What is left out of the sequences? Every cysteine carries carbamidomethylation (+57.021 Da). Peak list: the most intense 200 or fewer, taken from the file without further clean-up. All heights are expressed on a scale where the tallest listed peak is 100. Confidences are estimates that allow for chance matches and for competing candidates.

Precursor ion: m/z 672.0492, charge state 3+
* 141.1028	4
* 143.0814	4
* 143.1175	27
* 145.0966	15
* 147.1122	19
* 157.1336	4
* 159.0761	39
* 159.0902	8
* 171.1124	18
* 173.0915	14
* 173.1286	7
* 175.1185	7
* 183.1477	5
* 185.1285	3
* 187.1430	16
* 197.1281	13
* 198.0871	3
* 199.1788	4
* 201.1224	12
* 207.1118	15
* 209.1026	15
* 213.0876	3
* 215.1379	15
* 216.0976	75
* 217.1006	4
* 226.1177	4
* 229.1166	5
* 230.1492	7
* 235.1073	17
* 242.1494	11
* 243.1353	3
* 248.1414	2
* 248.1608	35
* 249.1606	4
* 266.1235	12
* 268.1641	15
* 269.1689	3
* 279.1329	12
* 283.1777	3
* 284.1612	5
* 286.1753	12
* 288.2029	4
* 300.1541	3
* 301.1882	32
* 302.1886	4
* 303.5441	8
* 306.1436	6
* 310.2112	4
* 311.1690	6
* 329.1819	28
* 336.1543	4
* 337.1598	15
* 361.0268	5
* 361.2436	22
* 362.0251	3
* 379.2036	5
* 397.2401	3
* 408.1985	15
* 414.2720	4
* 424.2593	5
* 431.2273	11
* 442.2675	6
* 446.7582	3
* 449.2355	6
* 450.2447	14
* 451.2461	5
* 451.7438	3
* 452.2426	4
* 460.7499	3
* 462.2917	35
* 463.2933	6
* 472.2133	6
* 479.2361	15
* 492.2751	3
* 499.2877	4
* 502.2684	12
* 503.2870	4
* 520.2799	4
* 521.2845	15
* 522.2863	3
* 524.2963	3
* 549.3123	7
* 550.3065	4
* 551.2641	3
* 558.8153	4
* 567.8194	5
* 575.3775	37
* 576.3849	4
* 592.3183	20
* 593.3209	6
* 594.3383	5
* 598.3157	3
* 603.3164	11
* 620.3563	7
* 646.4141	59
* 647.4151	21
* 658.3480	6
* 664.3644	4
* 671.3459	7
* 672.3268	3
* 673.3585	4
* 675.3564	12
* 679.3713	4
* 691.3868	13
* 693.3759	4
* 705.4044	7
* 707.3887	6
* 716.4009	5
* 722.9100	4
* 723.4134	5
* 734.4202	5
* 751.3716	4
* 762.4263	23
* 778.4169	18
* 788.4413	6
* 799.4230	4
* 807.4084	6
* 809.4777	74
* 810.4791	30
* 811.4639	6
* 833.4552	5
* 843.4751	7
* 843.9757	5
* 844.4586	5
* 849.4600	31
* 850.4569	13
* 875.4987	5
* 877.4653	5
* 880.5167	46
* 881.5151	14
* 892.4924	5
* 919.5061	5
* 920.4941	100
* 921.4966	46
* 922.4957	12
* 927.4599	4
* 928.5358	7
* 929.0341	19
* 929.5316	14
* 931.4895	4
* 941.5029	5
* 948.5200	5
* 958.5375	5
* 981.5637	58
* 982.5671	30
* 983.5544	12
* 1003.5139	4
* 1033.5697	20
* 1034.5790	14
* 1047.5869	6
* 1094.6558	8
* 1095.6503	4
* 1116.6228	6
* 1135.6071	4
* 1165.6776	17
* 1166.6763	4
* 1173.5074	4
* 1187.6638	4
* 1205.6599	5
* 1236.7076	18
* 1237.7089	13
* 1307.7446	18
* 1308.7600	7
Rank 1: SAGLLGAHAAAITAYALTLTK, 99%
Modifications: none | Elemental formula: C91H152N24O27 | Theoretical neutral mass: 2013.1259 Da | Mass error: -0.1 ppm | Matched intensity: 71% | Bonds covered: 19 of 20 | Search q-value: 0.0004 | Measured neutral mass: 2013.126 Da | Peptide ends: one end was not made by the enzyme | Stretches of unproven order: S1-A2
Peak identities:
920.4941  b11
216.0976  b3
809.4777  y7
646.4141  y6
981.5637  y9
921.4966  b11+i
880.5167  y8
159.0761  b2
575.3775  y5
248.1608  y2
462.2917  y4
301.1882  a4
849.4600  b10
982.5671  y9+i
810.4791  y7+i
329.1819  b4
143.1175  int GL-CO
361.2436  y3
647.4151  y6+i
1033.5697  b12
147.1122  y1
778.4169  b9
1307.7446  y13
1236.7076  y12
171.1124  int GL
235.1073  int AY
1165.6776  y11
187.1430  int IT-CO
215.1379  int IT
207.1118  int AY-CO
337.1598  int GAHA
209.1026  int AH
268.1641  int AIT-H2O
145.0966  int TA-CO
173.0915  int TA
881.5151  y8+i
1034.5790  b12+i
1237.7089  y12+i
850.4569  b10+i
197.1281  int IT-H2O
286.1753  int AIT
922.4957  b11+2i
266.1235  int GAH
242.1494  int AGL
1094.6558  y10
928.5358  y19²⁺
843.4751  y17²⁺
230.1492  y2-H2O
306.1436  int AYA
463.2933  y4+i
1116.6228  b13-H2O
311.1690  b4-H2O
442.2675  b5
707.3887  b8
723.4134  y14²⁺+i
1205.6599  b14
843.9757  y17²⁺+i
424.2593  b5-H2O
594.3383  b14-H2O²⁺
567.8194  b13²⁺
558.8153  b13-H2O²⁺
576.3849  y5+i
217.1006  b3+i
302.1886  a4+i
722.9100  y14²⁺
336.1543  int TAY
1187.6638  b14-H2O
1095.6503  y10+i
499.2877  b6
414.2720  a5
1166.6763  y11+i
143.0814  int AA
157.1336  int AI-CO
185.1285  int AI
269.1689  int AIT-H2O+i
198.0871  b3-H2O
460.7499  b11²⁺

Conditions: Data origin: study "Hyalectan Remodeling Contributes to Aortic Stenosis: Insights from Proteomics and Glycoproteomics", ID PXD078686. Origin (species): Homo sapiens. Experimental condition: material: aortic valve leaflet; extract: 4 M guanidine hydrochloride extract (core matrisome), deglycosylated. Enzyme used for proteolysis: trypsin. The instrument was Q Exactive HF, and the fragmentation method was HCD.